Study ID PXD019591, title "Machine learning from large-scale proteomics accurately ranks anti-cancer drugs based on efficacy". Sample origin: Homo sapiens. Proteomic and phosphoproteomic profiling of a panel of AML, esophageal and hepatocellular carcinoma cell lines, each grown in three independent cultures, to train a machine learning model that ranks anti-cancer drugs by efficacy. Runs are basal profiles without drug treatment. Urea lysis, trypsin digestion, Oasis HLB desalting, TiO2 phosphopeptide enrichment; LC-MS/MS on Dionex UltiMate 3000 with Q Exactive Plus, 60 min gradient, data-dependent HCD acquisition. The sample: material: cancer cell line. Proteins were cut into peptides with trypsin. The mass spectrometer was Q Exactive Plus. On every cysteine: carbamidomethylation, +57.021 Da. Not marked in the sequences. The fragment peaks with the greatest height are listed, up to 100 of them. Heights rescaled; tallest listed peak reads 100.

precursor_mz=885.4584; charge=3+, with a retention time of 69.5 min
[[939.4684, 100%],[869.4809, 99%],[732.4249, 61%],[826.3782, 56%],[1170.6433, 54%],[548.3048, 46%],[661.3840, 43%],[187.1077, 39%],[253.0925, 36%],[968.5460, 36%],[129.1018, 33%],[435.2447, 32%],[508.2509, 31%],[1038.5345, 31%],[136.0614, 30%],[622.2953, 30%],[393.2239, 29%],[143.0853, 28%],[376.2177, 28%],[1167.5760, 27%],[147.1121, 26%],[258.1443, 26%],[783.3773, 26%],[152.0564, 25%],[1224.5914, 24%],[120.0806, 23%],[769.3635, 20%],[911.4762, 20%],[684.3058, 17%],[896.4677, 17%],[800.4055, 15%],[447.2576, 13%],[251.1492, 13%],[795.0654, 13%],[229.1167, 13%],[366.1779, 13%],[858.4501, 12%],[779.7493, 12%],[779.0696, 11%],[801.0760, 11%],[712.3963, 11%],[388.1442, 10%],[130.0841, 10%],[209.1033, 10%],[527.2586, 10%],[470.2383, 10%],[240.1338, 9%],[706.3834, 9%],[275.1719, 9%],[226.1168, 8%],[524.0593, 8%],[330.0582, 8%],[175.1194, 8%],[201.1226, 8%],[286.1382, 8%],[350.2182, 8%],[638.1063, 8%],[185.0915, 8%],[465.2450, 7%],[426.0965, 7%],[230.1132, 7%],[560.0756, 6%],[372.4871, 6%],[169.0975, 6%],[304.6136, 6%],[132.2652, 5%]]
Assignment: [Carbamyl]-VIHDNFGIVEGLM[Oxidation]TTVHAITATQK (prob. 0.80)
Ions assigned:
y1: 147.1121
y2: 275.1719
y3: 376.2177
y4: 447.2576
y5: 548.3048
y6: 661.3840
y7: 732.4249
y8: 869.4809
y8++: 435.2447
y9: 968.5460
y11: 1170.6433
y16++: 858.4501
b3: 393.2239
b4: 508.2509
b5: 622.2953
b6: 769.3635
b7: 826.3782
b8: 939.4684
b8++: 470.2383
b9: 1038.5345
b10: 1167.5760
b11: 1224.5914
y1-H2O: 129.1018
y1-NH3: 130.0841
y2-NH3: 258.1443
y15-NH3++: 800.4055
a8: 911.4762
internal TV: 201.1226
internal HA: 209.1033
internal VE: 229.1167
internal TQ: 230.1132
internal IH: 251.1492
internal HD: 253.0925
internal VEG: 286.1382
internal IHD: 366.1779
immonium F: 120.0806